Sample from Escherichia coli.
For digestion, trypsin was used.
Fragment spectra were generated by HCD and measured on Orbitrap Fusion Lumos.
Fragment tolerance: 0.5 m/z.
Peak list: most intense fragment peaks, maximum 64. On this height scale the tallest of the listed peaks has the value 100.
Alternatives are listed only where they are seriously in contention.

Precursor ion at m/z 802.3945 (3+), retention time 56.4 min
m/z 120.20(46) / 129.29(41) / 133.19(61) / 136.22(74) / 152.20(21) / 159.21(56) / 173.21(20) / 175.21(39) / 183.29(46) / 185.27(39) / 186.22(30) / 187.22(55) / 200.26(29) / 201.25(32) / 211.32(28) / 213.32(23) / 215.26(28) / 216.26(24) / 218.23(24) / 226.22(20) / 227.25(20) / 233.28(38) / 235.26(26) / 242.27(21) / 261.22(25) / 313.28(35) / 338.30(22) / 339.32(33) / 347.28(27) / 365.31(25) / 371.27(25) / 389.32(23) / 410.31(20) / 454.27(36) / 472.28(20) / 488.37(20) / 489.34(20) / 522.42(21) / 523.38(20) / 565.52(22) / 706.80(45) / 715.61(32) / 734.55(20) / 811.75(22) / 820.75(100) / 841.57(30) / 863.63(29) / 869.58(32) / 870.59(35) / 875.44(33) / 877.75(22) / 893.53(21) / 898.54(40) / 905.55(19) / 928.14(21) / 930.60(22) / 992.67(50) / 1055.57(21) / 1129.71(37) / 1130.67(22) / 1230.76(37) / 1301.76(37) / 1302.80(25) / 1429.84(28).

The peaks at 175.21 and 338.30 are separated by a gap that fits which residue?
The spacing of 163.09 matches tyrosine (Y), whose residue mass is 163.06.

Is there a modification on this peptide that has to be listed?
The answer is yes: carbamidomethylation on C3.

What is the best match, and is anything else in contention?
DAC(+57.02)GFTNPIQATHEEIVAIYR
Confidence: 99%

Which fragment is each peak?
120.20 [imm(F)]; 136.22 [imm(Y)]; 159.21 [a2]; 175.21 [y1]; 187.22 [b2]; 226.22 [y3 2+]; 338.30 [y2]; 347.28 [b3]; 522.42 [y4]; 565.52 [y9 2+]; 715.61 [y12 2+]; 734.55 [y6]; 811.75 [y14-H2O 2+]; 820.75 [y14 2+]; 863.63 [y7]; 877.75 [y15 2+]; 928.14 [y16 2+]; 992.67 [y8]; 1129.71 [y9]; 1130.67 [y9 iso1]; 1230.76 [y10]; 1301.76 [y11]; 1302.80 [y11 iso1]; 1429.84 [y12]

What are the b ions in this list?
b2 and b3.